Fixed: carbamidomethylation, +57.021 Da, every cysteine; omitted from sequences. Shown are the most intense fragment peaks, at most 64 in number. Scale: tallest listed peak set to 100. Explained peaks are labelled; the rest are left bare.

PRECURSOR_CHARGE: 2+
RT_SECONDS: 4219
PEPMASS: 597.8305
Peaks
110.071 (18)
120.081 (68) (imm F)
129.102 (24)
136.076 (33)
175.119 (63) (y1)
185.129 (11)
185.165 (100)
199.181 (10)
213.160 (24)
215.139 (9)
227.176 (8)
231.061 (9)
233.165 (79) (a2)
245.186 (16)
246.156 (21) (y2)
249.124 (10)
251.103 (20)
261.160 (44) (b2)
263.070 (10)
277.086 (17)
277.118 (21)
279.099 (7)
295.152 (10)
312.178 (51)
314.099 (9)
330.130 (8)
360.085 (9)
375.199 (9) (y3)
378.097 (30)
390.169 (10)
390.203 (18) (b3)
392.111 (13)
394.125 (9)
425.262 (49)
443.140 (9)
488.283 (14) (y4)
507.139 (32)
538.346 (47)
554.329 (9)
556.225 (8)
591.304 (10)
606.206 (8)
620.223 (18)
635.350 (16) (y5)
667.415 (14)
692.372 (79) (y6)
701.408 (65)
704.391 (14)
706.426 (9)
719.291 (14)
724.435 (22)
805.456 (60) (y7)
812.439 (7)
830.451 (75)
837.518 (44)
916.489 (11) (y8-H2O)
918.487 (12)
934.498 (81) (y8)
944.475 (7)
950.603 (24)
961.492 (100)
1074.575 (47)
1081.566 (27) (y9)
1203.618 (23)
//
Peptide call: IFELGFIEAR
Match probability: 0.99
Modified residues: none; Bonds covered: 9 of 9; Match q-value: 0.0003; Precursor neutral mass: 1193.646 Da
Further peaks fit a co-eluting peptide: IVDDM[Oxidation]ELMEYLIHR (3+), giving b2 213.160, y2 312.178, y3 425.262, y4 538.346, y5 701.408, b6 719.291, y6 830.451, y7 961.492, y8 1074.575, y9 1203.618

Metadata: The protease here was trypsin. Spectra were recorded on Orbitrap Exploris 480 using HCD fragmentation.